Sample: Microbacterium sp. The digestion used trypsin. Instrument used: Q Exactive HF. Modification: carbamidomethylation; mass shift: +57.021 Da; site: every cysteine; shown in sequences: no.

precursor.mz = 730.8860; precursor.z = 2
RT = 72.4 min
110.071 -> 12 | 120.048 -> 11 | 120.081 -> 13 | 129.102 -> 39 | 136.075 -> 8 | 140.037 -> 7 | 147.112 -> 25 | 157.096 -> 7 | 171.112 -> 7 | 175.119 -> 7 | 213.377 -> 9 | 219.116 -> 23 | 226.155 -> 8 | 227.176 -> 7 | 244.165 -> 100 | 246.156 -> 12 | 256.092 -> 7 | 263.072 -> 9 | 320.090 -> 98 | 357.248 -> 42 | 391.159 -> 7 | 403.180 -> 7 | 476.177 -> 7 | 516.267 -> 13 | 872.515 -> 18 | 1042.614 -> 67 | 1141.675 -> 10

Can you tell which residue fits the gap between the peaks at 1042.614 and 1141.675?
Here the gap is 99.061, a match for valine (V) with its residue mass of 99.068.

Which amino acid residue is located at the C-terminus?
Lysine, symbol K.

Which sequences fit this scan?
GDM[Oxidation]VGLDSSIILPK [99%]

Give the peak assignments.
m/z 147.112: y1 +K
m/z 244.165: y2 +P
m/z 357.248: y3 +L
m/z 872.515: y8
m/z 1042.614: y10 +GL
m/z 1141.675: y11 +V
m/z 320.090: b3 +GDM[Oxidation]
m/z 476.177: b5 +VG
m/z 129.102: y1-H2O
m/z 226.155: y2-H2O
m/z 256.092: b3-CH4SO
m/z 157.096: int(VG)
m/z 171.112: int(GL)
m/z 227.176: int(II)
m/z 403.180: int(LDSS)

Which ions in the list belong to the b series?
b3 and b5.

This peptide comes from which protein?
Glycine--tRNA ligase (NMQ05_16380, A0ACD4B4R8, Microbacterium maritypicum), residues 60 to 73 (other genes whose proteins hold it: 1).